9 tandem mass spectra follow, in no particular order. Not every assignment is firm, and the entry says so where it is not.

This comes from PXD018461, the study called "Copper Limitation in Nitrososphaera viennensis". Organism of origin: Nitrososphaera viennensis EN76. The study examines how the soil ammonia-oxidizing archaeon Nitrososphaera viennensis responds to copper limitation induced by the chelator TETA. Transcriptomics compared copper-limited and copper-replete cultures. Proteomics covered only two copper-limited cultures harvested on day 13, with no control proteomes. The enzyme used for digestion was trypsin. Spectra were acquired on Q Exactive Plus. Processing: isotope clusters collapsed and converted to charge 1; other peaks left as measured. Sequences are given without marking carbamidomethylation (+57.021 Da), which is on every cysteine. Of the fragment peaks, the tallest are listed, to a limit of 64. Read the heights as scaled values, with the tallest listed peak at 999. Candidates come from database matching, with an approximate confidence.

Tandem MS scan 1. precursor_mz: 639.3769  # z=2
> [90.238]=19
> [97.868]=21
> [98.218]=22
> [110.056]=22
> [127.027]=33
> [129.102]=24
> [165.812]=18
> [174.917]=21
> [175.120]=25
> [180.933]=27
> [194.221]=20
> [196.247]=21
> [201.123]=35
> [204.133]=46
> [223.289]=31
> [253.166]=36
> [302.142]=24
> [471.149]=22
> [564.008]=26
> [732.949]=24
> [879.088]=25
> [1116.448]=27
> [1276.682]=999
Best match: LSIFKDELKGK
Assignment confidence: 55%
Peak identities:
ion	m/z
y2	204.133
b2	201.123
y1-H2O	129.102

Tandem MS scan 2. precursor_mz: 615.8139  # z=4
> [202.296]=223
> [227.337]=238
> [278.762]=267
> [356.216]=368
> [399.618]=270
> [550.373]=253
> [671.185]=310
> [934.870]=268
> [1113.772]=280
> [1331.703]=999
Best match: QGRYPGAGENVSAESRNTGLGIAR
Assignment confidence: 60%
Peak identities:
ion	m/z
y13	1331.703

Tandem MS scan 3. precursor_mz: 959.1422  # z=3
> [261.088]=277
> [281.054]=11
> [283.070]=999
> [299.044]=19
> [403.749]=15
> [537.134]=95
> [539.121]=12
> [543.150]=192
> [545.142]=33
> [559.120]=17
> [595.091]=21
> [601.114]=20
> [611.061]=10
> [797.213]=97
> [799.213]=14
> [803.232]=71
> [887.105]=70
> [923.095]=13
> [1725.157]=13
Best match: unassigned

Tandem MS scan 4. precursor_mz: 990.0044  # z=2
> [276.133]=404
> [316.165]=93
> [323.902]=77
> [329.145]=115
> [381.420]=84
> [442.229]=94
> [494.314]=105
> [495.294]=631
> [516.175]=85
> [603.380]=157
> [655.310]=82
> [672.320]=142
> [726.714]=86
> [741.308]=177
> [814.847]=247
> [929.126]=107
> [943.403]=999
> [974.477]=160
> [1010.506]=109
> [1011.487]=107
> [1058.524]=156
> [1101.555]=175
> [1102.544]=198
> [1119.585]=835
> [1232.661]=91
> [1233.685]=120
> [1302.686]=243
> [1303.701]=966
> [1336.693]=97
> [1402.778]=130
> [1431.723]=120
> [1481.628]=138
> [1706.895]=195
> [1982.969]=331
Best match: not identified

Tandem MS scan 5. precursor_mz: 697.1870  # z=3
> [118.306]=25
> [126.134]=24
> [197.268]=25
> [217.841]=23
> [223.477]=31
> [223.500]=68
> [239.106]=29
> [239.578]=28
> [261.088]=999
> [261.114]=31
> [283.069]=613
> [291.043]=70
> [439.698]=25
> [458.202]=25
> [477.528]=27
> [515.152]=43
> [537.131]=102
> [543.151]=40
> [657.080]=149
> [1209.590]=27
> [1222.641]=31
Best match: no confident match

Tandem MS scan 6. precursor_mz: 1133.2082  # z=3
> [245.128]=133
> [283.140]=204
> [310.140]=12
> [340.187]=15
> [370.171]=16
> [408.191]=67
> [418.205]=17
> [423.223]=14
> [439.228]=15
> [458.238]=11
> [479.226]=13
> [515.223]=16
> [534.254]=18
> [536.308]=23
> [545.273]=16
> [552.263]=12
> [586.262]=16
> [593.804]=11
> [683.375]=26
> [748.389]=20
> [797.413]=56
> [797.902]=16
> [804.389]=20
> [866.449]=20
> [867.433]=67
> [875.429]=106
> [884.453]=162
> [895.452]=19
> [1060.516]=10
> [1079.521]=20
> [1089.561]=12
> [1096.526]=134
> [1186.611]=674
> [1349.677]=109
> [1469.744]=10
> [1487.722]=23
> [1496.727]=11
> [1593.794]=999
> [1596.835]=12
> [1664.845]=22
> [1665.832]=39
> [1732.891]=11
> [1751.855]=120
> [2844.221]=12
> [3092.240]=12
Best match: no peptide assigned

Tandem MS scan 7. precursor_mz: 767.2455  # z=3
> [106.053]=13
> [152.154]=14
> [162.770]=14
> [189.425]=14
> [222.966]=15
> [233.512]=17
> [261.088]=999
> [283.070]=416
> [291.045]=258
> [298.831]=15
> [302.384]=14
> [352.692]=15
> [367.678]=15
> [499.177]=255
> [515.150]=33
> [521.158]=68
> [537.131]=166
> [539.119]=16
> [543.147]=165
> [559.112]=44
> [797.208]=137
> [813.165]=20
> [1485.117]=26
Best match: not identified

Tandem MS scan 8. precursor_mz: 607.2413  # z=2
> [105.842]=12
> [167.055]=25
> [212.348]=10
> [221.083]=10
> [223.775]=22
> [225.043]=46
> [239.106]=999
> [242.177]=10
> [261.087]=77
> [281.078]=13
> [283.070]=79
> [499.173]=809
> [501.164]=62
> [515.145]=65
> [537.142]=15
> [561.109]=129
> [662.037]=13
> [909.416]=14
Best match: none found

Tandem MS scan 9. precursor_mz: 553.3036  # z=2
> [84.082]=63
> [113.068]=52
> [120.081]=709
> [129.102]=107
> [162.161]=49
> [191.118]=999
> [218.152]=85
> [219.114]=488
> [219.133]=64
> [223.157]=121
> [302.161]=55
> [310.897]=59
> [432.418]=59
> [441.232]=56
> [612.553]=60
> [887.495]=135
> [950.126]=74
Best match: AFANGTVNIAK
Assignment confidence: 55%
Peak identities:
ion	m/z
a2	191.118
imm. F	120.081
b2	219.114
y9	887.495
y1-H2O	129.102
y2	218.152
imm. K-NH3	84.082